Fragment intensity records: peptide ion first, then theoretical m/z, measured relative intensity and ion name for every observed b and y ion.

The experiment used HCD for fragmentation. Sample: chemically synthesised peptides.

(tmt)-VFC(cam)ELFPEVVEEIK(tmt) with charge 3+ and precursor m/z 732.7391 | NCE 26
376.276 539 y1
423.760 30 y5++
489.360 360 y2
586.342 350 y8++
618.402 300 y3
636.338 10 b3
659.876 70 y9++
747.445 450 y4
765.380 130 b4
846.513 270 y5
878.464 360 b5
945.582 60 y6
1025.533 999 b6
1074.624 30 y7
1171.677 170 y8
1251.628 100 b8
1350.697 80 b9
1449.765 30 b10

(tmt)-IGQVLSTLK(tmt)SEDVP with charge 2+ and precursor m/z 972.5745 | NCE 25
343.254 50 b1
528.334 30 b3
627.403 40 b4
699.958 70 b9++
740.487 40 b5
743.474 30 b10++
807.995 80 b11++
827.519 10 b6
865.509 929 b12++
903.498 20 y6
915.043 999 b13++
928.567 10 b7
1041.651 10 b8
1117.630 10 y8
1204.662 20 y9
1317.746 20 y10
1416.815 10 y11
1601.895 20 y13

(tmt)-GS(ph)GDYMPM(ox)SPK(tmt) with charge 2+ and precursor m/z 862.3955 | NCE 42
287.192 190 b1
376.276 280 y1
454.190 60 b2
473.328 999 y2
511.211 20 b3
560.361 270 y3
626.238 180 b4
789.302 130 b5
920.342 60 b6

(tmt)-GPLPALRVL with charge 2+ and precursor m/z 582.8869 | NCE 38
132.102 30 y1
231.170 120 y2
287.192 350 b1
334.726 20 y6++
384.244 50 b2
387.271 50 y3
467.805 999 b7++
497.328 689 b3
500.355 30 y4
517.340 120 b8++
571.393 20 y5
594.381 20 b4
665.418 529 b5
668.445 290 y6
778.502 170 b6
781.529 30 y7
878.582 260 y8

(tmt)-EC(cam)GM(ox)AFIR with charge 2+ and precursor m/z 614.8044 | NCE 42
175.119 999 y1
288.203 100 y2
359.213 290 b1
435.271 70 y3
506.309 190 y4
576.265 220 b3
723.300 70 b4
794.337 70 b5
941.406 10 b6

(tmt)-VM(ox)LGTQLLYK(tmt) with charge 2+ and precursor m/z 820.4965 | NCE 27
329.239 999 b1
376.276 899 y1
476.274 260 b2
539.339 859 y2
589.358 370 b3
652.423 460 y3
747.427 190 b5
765.507 360 y4
875.486 240 b6
893.566 180 y5
988.570 220 b7
994.613 120 y6
1051.635 420 y7
1101.654 340 b8
1164.719 280 y8
1264.717 250 b9
1311.754 220 y9

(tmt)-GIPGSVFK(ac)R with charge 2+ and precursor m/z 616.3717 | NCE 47
175.119 559 y1
287.192 999 b1
345.224 60 y2
400.276 679 b2
492.293 50 y3
554.350 100 b4
591.361 30 y4
641.382 350 b5
678.393 40 y5
735.415 70 y6
740.450 130 b6
832.468 440 y7
887.519 40 b7
945.552 30 y8

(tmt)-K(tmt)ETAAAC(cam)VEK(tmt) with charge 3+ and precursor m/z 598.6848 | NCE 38
294.218 90 b1++
358.739 310 b2++
376.276 639 y1
382.712 40 y4++
409.263 470 b3++
444.781 579 b4++
480.300 999 b5++
505.318 829 y2
515.818 699 b6++
587.428 80 b1
595.834 709 b7++
604.387 589 y3
645.368 170 b8++
709.889 190 b9++
716.471 70 b2
764.417 450 y4
817.518 60 b3
835.455 370 y5
888.555 90 b4
906.492 180 y6
959.593 130 b5
977.529 90 y7
1030.630 160 b6
1078.576 60 y8
1190.660 70 b7

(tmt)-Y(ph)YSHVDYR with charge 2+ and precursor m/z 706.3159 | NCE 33
175.119 180 y1
338.182 999 y2
430.681 30 b4++
453.209 30 y3
473.200 70 b1
480.215 20 b5++
537.728 80 b6++
552.278 20 y4
619.260 30 b7++
636.263 30 b2
723.295 30 b3
776.369 10 y6
860.354 40 b4
939.432 20 y7
959.423 30 b5
1074.449 380 b6
1237.513 30 b7

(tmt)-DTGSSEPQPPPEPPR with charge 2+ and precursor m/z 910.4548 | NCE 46
175.119 629 y1
272.172 140 y2
345.197 539 b1
369.224 999 y3
446.245 140 b2
459.246 30 y8++
498.267 20 y4
503.266 200 b3
590.298 320 b4
595.320 90 y5
659.325 180 y12++
677.330 290 b5
692.373 140 y6
789.425 290 y7
806.373 589 b6
903.426 110 b7
1014.537 250 y9
1031.484 120 b8
1374.665 20 y13
1475.713 30 y14

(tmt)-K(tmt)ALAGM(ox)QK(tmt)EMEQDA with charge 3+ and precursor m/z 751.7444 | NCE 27
205.082 294 y2
294.218 118 b1++
329.736 235 b2++
333.140 352 y3
386.278 999 b3++
421.797 823 b4++
450.308 235 b5++
523.825 352 b6++
587.855 352 b7++
766.484 352 b8++
831.005 352 b9++
896.525 294 b10++
961.046 587 b11++
1079.524 235 y7
1207.583 235 y8

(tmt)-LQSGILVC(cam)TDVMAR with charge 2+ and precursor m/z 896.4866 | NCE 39
175.119 799 y1
246.156 80 y2
343.254 669 b1
377.197 80 y3
471.313 390 b2
476.265 999 y4
558.345 170 b3
591.292 60 y5
615.366 360 b4
728.450 539 b5
841.534 420 b6
852.370 80 y7
940.603 250 b7
951.439 100 y8
1064.523 90 y9
1100.634 60 b8
1234.628 110 y11
1316.708 110 b10
1321.660 120 y12
1449.719 70 y13
1617.854 70 b13